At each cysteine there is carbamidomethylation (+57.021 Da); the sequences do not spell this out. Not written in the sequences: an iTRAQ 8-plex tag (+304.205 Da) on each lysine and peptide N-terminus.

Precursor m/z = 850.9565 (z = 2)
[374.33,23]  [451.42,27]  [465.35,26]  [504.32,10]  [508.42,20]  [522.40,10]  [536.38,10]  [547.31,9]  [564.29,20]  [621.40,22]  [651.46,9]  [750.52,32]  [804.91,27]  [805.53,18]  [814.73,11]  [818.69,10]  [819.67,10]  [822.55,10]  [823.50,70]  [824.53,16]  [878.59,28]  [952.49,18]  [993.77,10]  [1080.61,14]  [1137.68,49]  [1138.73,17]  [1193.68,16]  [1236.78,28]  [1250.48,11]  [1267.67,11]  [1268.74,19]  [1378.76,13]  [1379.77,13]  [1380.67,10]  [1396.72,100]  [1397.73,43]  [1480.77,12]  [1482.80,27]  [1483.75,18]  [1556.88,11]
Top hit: CVGSDEQLGK (99%)
Chemical formula: C57[13C]14H121N19[15N]2O24S; Calculated monoisotopic mass: 1699.9024 Da; Mass error: -2.3 ppm; Matched intensity: 48%; Source protein: eIF-2-alpha kinase GCN2 (Eif2ak4, D4A7V9); Residues: 285-294; Observed mass: 1699.898 Da
Peak identities:
451.42 → y1
465.35 → b1
508.42 → y2
536.38 → a2
547.31 → b2-17
564.29 → b2
621.40 → b3 or y3
805.53 → b5-18
823.50 → b5
824.53 → b5 13C
878.59 → y5
952.49 → b6
1080.61 → y7 or b7
1137.68 → y8
1138.73 → y8 13C
1193.68 → b8
1236.78 → y9

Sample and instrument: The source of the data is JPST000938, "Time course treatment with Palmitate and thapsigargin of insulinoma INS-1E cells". Sample origin: Rattus rattus. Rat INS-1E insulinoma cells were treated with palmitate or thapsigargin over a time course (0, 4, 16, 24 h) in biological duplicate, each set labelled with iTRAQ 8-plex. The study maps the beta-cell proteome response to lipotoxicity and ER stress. Sample details: material: INS-1E insulinoma cells; strain: INS-1E. The digestion used trypsin. The mass spectrometer used was LTQ Orbitrap Velos, with CID as the fragmentation method. Fragment tolerance: 0.5 m/z.